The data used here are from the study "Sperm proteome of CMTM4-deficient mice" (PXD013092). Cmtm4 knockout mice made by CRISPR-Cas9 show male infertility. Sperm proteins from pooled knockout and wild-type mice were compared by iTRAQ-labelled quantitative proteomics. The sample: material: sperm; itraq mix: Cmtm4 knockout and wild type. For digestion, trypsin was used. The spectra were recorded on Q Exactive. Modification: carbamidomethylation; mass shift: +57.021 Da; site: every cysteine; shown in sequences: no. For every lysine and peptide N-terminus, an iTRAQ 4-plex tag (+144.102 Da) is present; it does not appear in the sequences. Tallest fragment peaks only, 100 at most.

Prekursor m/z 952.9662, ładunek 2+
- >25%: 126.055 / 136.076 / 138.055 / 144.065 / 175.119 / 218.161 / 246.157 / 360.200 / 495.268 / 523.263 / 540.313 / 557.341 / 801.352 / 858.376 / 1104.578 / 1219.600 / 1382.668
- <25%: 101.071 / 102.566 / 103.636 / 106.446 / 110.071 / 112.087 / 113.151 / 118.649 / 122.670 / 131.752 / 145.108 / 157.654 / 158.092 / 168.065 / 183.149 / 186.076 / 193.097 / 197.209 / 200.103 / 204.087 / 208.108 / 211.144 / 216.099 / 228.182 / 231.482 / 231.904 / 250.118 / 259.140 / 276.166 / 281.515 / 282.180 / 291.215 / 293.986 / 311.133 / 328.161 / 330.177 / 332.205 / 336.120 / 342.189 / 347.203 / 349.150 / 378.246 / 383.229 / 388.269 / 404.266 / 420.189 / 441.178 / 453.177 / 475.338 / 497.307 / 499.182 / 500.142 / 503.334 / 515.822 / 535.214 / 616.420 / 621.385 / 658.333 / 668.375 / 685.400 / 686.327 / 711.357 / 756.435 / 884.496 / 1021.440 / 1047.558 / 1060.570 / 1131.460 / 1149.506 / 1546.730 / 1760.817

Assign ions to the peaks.
175.119 (y1 +R), 276.166 (y2 +T), 347.203 (y3 +A), 557.341 (y5 +PL), 685.400 (y6 +Q), 756.435 (y7 +A), 884.496 (y8 +Q), 1047.558 (y9 +Y), 1104.578 (y10 +G), 1219.600 (y11 +D), 1382.668 (y12 +Y), 246.157 (b1 +T), 360.200 (b2 +N), 523.263 (b3 +Y), 686.327 (b4 +Y), 801.352 (b5 +D), 858.376 (b6 +G), 1021.440 (b7 +Y), 1149.506 (b8 +Q), 158.092 (y1-NH3), 259.140 (y2-NH3), 330.177 (y3-NH3), 540.313 (y5-NH3), 668.375 (y6-NH3), 342.189 (b2-H2O), 218.161 (a1), 332.205 (a2), 495.268 (a3), 658.333 (a4), 183.149 (int. PL-CO), 200.103 (int. QA), 211.144 (int. PL), 282.180 (int. PLA), 328.161 (int. QAQ), 336.120 (int. YDG), 349.150 (int. GYQ), 383.229 (int. PLAT), 420.189 (int. GYQA), 441.178 (int. NYY), 499.182 (int. YYDG), 101.071 (immonium Q), 112.087 (immonium R-NH3), 136.076 (immonium Y), 145.108 (whole tag)

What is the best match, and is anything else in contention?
{"TNYYDGYQAQPLATR": "confident"}

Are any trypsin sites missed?
No, none.

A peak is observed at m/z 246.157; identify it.
mz=246.157; ion=b1; description=the first residue (T), charge 1+

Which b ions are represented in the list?
b1, b2, b3, b4, b5, b6, b7 and b8.